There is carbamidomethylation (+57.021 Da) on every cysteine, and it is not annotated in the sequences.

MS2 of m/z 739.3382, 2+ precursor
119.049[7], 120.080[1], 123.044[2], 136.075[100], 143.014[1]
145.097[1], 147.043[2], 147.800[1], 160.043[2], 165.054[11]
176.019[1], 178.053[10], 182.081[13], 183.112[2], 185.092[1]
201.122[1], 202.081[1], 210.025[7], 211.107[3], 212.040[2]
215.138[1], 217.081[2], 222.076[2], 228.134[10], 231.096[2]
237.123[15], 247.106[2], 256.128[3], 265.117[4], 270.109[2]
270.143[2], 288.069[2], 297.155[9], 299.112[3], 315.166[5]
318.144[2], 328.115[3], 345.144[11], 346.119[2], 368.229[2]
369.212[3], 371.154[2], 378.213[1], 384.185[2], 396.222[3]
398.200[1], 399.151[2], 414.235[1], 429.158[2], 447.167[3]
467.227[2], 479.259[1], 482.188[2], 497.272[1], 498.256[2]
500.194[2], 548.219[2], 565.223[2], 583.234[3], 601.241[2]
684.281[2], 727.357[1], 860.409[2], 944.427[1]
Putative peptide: LNSVTTEDTATYY (confidence 99%)
PTMs: none | Theoretical neutral mass: 1476.6620 Da | Mass error: -0.1 ppm | Bonds covered: 5 of 12 | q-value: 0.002 | Stretches of unproven order: L1-N2, T5-T11
Fragment ions: 136.075 is immonium Y | 182.081 is y1 | 183.112 is internal VT-H2O | 201.122 is internal VT | 202.081 is internal NS | 211.107 is b2-NH3 | 217.081 is internal DT | 228.134 is b2 | 231.096 is internal TE | 237.123 is internal TY-CO | 247.106 is internal TY-H2O | 265.117 is internal TY | 297.155 is b3-H2O | 315.166 is b3 | 345.144 is y2 | 396.222 is b4-H2O | 414.235 is b4 | 497.272 is b5-H2O | 498.256 is b5-NH3 | 727.357 is b7-H2O | 944.427 is b9-NH3

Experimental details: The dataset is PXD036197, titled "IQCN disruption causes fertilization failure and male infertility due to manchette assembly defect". Source organism: Mus musculus. Experimental condition: strain: C57BL/6J; material: testis; time: 8 weeks of age; extract: calmodulin immunoprecipitation eluate. The proteins had been digested by trypsin. The peptides were measured on Q Exactive HF. Processing: isotope clusters collapsed and converted to charge 1; other peaks left as measured.